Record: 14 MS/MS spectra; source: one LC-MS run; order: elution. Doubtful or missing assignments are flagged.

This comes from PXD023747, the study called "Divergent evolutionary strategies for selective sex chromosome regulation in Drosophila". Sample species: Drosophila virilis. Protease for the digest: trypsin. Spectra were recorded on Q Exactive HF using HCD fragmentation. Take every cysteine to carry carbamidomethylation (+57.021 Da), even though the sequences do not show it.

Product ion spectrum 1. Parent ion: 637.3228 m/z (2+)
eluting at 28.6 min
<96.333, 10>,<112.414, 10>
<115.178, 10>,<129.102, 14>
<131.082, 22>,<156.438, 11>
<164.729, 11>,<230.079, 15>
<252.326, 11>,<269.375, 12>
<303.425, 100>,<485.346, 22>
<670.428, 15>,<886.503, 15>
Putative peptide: SANDTDGQPKLK
Estimated confidence: 90%
PTMs: none; Calculated monoisotopic mass: 1272.6310 Da; Precursor mass error: +0.0 ppm
Assignments:
| m/z | ion |
|---|---|
| 129.102 | y1-H2O |
| 131.082 | a2 |
| 485.346 | y4 |
| 670.428 | y6 |
| 886.503 | y8 |

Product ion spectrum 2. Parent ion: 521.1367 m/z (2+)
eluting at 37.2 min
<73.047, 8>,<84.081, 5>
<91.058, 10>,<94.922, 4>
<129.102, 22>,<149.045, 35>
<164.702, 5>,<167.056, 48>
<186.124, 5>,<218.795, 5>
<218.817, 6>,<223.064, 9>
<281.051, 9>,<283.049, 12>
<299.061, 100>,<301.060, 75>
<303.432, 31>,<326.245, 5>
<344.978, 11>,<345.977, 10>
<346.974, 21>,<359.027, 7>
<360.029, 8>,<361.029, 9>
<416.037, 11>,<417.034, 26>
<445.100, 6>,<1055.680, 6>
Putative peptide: no peptide assigned

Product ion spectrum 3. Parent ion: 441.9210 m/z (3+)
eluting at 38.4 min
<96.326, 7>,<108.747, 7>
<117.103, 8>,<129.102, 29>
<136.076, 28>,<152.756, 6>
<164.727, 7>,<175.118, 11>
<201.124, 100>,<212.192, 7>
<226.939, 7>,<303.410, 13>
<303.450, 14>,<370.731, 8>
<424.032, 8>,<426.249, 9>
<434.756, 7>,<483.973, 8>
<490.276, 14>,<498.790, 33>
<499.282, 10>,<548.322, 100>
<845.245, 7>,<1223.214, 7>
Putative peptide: DIVQQPSKRPR
Estimated confidence: 90%
PTMs: none; Calculated monoisotopic mass: 1322.7419 Da; Precursor mass error: -0.5 ppm
Assignments:
| m/z | ion |
|---|---|
| 175.118 | y1 |
| 201.124 | a2 |
| 370.731 | y6^2 |
| 426.249 | y7-NH3^2 |
| 434.756 | y7^2 |
| 490.276 | y8-NH3^2 |
| 498.790 | y8^2 |
| 548.322 | y9^2 |

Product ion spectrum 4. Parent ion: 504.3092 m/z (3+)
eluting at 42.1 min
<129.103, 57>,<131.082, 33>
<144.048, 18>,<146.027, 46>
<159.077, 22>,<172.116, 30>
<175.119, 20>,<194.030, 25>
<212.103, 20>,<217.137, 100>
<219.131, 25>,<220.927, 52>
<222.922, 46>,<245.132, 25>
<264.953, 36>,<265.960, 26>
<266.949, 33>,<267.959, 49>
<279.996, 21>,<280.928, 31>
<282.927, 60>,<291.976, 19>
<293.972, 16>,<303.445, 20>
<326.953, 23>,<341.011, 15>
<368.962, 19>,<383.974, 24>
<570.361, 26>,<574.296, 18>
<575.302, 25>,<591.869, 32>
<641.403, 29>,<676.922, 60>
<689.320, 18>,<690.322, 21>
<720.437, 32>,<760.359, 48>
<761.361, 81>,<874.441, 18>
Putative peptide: ASAVLRSQKPVQVK
Estimated confidence: 85%
PTMs: none; Calculated monoisotopic mass: 1509.8991 Da; Precursor mass error: +4.4 ppm
Assignments:
| m/z | ion |
|---|---|
| 129.103 | y1-H2O |
| 131.082 | a2 |
| 159.077 | b2 |
| 212.103 | b3-H2O |
| 570.361 | y5 |
| 591.869 | y10^2 |
| 641.403 | y11^2 |
| 676.922 | y12^2 |
| 720.437 | y13^2 |

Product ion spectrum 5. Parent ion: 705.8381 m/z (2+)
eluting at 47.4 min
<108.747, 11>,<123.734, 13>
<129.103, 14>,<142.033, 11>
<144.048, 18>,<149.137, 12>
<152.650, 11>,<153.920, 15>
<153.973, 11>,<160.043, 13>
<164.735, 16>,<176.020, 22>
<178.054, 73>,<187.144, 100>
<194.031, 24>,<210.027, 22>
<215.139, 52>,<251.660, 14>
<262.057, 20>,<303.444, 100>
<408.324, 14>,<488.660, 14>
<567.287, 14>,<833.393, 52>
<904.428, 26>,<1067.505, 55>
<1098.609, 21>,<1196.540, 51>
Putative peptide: TLEYATQYEHR
Estimated confidence: 85%
PTMs: none; Calculated monoisotopic mass: 1409.6575 Da; Precursor mass error: +2.9 ppm
Assignments:
| m/z | ion |
|---|---|
| 187.144 | a2 |
| 215.139 | b2 |
| 833.393 | y6 |
| 904.428 | y7 |
| 1067.505 | y8 |
| 1196.540 | y9 |

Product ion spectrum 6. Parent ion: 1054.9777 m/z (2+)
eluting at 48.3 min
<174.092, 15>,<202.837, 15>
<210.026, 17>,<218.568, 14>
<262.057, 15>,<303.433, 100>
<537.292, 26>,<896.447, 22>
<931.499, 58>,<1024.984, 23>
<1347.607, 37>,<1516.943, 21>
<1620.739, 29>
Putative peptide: SNSSICLSNSYTNGSPQHR
Estimated confidence: 60%
Assignments:
| m/z | ion |
|---|---|
| 537.292 | y4 |
| 896.447 | y8 |
| 1347.607 | y12 |
| 1620.739 | y14 |

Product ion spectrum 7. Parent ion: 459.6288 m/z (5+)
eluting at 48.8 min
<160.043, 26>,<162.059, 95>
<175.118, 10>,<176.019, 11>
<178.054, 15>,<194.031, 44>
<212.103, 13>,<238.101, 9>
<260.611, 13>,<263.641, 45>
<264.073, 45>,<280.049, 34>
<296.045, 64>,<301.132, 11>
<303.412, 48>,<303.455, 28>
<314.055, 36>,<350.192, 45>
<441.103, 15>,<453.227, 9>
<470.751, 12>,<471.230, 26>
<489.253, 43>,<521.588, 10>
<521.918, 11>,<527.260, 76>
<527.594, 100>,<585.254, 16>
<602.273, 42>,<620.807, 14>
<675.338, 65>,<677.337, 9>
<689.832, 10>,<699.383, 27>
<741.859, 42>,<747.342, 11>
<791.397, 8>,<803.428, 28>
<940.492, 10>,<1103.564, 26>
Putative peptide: GKGNNMIPNQHYHKWWQR
Estimated confidence: 99%
PTMs: none; Calculated monoisotopic mass: 2293.1076 Da; Precursor mass error: +0.0 ppm
Assignments:
| m/z | ion |
|---|---|
| 175.118 | y1 |
| 453.227 | b5-H2O |
| 470.751 | y6^2 |
| 471.230 | b5 |
| 489.253 | y3 |
| 527.260 | y11^3 |
| 527.594 | y11^3 13C |
| 585.254 | b6-NH3 |
| 602.273 | b6 |
| 620.807 | y8^2 |
| 675.338 | y4 |
| 741.859 | y10^2 |
| 803.428 | y5 |
| 940.492 | y6 |
| 1103.564 | y7 |

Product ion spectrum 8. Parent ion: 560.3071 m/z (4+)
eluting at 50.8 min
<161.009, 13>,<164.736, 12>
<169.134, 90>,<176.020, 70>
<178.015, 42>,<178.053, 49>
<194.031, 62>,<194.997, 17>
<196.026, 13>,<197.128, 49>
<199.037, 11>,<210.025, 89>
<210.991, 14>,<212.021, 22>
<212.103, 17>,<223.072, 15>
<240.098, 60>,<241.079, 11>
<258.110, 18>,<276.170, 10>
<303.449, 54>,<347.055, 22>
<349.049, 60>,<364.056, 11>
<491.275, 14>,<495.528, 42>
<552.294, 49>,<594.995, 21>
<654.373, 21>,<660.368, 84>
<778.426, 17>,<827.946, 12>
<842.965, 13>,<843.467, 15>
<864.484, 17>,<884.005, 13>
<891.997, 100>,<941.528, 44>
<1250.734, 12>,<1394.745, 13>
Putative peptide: unidentified

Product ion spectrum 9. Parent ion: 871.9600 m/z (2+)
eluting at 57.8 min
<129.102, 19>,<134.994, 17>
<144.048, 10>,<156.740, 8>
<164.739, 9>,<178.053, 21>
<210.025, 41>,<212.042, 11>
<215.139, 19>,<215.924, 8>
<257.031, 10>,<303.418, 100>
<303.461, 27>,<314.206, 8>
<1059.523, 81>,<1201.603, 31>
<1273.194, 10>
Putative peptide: TIVVEAAPNVENPSFR
Estimated confidence: 85%
PTMs: none; Calculated monoisotopic mass: 1741.8999 Da; Precursor mass error: +3.2 ppm
Assignments:
| m/z | ion |
|---|---|
| 215.139 | b2 |
| 314.206 | b3 |
| 1059.523 | y9 |
| 1201.603 | y11 |

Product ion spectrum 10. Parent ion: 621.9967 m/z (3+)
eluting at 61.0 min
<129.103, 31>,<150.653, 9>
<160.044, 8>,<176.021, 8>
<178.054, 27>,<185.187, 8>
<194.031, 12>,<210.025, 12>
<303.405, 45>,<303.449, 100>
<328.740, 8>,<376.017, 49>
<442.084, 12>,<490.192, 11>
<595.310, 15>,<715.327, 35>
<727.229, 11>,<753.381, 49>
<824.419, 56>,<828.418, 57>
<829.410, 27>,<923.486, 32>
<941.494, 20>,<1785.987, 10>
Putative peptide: AKAEAEDILVASAADYVK
Estimated confidence: 90%
PTMs: none; Calculated monoisotopic mass: 1862.9626 Da; Precursor mass error: +3.1 ppm
Assignments:
| m/z | ion |
|---|---|
| 129.103 | y1-H2O |
| 595.310 | y5 |
| 715.327 | b7 |
| 753.381 | y7 |
| 824.419 | y8 |
| 828.418 | b8 |
| 923.486 | y9 |
| 941.494 | b9 |

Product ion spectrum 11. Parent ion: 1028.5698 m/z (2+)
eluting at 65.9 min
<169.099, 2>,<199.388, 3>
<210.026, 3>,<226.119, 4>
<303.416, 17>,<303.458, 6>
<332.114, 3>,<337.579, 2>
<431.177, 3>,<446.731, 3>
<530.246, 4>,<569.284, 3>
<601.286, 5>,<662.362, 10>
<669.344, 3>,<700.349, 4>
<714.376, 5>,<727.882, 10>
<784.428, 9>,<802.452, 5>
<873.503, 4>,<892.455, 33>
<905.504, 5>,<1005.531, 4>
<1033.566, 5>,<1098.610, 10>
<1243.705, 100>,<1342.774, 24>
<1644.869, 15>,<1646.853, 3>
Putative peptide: IGITDDVVPIQSSLSVSAVR
Estimated confidence: 60%
Assignments:
| m/z | ion |
|---|---|
| 431.177 | internal TDDV |
| 714.376 | b7 |
| 905.504 | y9 |
| 1033.566 | y10 |
| 1243.705 | y12 |
| 1342.774 | y13 |

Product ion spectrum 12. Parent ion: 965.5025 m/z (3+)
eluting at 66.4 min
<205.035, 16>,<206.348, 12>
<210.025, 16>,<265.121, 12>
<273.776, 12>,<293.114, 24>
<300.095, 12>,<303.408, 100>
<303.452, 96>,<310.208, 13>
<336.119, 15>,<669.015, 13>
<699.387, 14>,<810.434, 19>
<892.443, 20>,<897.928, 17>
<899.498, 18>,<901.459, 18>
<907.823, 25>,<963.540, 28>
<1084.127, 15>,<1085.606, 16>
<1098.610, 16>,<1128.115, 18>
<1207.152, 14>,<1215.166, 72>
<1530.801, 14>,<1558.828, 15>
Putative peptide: no peptide assigned

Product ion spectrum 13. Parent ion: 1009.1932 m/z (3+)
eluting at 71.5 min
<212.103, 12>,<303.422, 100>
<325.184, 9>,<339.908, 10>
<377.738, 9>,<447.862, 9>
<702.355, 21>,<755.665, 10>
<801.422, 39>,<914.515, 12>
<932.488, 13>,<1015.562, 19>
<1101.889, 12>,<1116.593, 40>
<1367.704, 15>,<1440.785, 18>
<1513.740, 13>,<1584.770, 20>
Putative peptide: no peptide assigned

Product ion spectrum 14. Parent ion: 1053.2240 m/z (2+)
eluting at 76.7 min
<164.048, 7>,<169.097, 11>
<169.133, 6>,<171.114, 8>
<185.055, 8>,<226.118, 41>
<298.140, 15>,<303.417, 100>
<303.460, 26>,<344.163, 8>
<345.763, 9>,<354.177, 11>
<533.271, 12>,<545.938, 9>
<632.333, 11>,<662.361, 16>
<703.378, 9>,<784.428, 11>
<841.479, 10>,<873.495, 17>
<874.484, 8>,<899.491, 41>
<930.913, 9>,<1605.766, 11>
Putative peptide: unknown